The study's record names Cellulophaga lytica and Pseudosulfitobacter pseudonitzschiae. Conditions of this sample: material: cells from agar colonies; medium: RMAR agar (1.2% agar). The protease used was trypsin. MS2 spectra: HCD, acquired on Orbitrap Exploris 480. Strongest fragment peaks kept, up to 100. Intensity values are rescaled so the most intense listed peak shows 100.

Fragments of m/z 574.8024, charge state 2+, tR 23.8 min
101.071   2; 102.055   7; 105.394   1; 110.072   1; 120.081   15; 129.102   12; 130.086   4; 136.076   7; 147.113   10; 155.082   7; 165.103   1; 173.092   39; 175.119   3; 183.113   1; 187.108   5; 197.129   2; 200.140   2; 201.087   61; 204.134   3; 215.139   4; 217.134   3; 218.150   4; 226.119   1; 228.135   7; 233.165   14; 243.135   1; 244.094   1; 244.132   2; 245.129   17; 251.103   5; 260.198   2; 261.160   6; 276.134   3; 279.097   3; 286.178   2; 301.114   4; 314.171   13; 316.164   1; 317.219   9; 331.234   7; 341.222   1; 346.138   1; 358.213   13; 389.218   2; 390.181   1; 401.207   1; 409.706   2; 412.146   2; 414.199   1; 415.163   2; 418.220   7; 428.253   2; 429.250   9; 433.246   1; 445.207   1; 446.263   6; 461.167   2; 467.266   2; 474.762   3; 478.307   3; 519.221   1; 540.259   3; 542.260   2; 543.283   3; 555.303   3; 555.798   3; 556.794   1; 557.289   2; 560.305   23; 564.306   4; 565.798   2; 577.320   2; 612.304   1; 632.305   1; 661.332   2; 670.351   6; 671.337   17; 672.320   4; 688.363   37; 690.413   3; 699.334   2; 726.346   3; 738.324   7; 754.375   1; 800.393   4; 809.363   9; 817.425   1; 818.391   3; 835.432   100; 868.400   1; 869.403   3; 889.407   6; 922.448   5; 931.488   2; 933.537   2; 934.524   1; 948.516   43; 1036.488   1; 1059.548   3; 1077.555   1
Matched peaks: 147.113 [y1], 260.198 [y2], 317.219 [y3], 446.263 [y4], 560.305 [y5], 688.363 [y6], 835.432 [y7], 418.220 [y7^2], 948.516 [y8], 474.762 [y8^2], 1077.555 [y9], 201.087 [b2], 314.171 [b3], 889.407 [b8], 129.102 [y1-H2O], 130.086 [y1-NH3], 428.253 [y4-H2O], 543.283 [y5-NH3], 670.351 [y6-H2O], 671.337 [y6-NH3], 817.425 [y7-H2O], 409.706 [y7-NH3^2], 931.488 [y8-NH3], 1059.548 [y9-H2O], 173.092 [a2], 286.178 [a3], 565.798 [prec-H2O^2], 215.139 [int. EI-CO], 233.165 [int. IF-CO], 243.135 [int. EI], 244.094 [int. NE], 261.160 [int. IF], 276.134 [int. FQ], 301.114 [int. NEG], 389.218 [int. IFQ], 390.181 [int. FQN], 414.199 [int. NEGI], 519.221 [int. FQNE], 101.071 [immonium Q], 102.055 [immonium E], 120.081 [immonium F]
Proposed peptide: AEIFQNEGIK (confidence 0.99)
Formula: C51H81N13O17 | Monoisotopic mass: 1147.5873 Da | Error: +2.5 ppm | Explained intensity: 71% | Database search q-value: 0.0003 | Protein's organism: Cellulophaga lytica | Peptide ends: one end was not made by the enzyme